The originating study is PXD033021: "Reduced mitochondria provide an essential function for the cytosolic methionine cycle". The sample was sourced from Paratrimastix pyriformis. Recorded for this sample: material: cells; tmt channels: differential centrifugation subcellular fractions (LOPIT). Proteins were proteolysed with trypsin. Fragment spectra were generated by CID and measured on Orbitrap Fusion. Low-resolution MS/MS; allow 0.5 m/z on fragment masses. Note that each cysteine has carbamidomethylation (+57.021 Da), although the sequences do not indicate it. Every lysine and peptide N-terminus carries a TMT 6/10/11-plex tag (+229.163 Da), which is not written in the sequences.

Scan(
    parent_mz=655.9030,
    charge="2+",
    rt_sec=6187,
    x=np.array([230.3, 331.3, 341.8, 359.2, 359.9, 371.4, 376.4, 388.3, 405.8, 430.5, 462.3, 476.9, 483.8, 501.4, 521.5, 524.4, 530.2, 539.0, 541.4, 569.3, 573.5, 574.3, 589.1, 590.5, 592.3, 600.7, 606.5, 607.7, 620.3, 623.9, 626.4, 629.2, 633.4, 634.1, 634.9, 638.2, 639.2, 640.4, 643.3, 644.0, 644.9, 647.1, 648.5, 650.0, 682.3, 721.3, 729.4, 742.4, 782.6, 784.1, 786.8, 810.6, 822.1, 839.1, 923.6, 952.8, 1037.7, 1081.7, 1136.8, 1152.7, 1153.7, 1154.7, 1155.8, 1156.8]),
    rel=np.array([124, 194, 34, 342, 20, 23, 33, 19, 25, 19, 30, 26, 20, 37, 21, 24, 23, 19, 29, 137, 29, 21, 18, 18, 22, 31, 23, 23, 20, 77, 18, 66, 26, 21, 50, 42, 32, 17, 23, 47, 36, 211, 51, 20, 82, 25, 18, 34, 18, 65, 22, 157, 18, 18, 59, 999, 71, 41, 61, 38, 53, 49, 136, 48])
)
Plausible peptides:
- EPLLQLNVR [secure]
PTMs: only the fixed ones
Formula: C56[13C]4H104N15[15N]O16
Theoretical neutral mass: 1309.7921 Da
Precursor error: -0.5 ppm
Backbone bonds with an ion: 7 of 8
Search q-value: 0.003
From protein: Formimidoyltransferase-cyclodeaminase (PAPYR_10839, A0ABQ8U6W1)
Protein's organism: Paratrimastix pyriformis
Observed mass: 1309.791 Da
Termini: one end was not made by the enzyme
Peak annotations: y3 = 388.3, y4 = 501.4, y6 = 742.4, y8 = 952.8, y8^2 = 476.9, b1 = 359.2, b3 = 569.3, b4 = 682.3, b5 = 810.6, b6 = 923.6, b7 = 1037.7, b8 = 1136.8, a1 = 331.3, a3 = 541.4, parent-H2O^2 = 647.1